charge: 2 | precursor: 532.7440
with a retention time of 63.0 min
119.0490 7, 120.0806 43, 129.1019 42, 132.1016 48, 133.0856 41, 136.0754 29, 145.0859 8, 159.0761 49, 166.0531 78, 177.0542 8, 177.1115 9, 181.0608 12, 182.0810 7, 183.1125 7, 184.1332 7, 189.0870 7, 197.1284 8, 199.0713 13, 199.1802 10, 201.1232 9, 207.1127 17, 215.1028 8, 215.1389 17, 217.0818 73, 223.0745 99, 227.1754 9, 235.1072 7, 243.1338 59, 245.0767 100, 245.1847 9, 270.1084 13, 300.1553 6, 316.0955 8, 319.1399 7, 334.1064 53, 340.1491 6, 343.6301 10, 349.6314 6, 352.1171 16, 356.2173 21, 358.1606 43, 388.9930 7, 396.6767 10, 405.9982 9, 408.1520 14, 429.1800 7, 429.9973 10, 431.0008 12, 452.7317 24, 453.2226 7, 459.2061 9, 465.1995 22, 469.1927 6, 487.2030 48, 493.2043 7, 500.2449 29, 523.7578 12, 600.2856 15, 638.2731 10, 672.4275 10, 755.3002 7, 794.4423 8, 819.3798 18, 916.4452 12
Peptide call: DELEIIEGM(ox)
Probability: 0.99
Other candidates: n/a
PTMs: oxidation on M9; Molecular formula: C44H73N9O19S; Theoretical neutral mass: 1063.4743 Da; Mass error: -0.8 ppm; Explained intensity: 55%; Cleavages seen: 7 of 8; Protein: 60 kDa heat shock protein, mitochondrial (HSPD1, P10809); Protein's organism: Homo sapiens; Order not fixed by the main ion series: D1-E2
Marked peaks:
- y1, 166.0531
- y2, 223.0745
- y3, 352.1171
- y4, 465.1995
- b2, 245.0767
- b3, 358.1606
- b4, 487.2030
- b5, 600.2856
- y2-CH4SO, 159.0761
- y3-H2O, 334.1064
- b3-H2O, 340.1491
- b4-H2O, 469.1927
- a2, 217.0818
- a4, 459.2061
- int(II-CO), 199.1802
- int(EL-CO), 215.1389
- int(II), 227.1754
- int(EL), 243.1338
- int(IEG), 300.1553
- int(LEI), 356.2173

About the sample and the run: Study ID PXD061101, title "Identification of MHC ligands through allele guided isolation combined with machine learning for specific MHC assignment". Sampled organism(s): Homo sapiens. Enzyme: none (no digestion step). For these measurements the instrument was Q Exactive and fragmentation was done by HCD.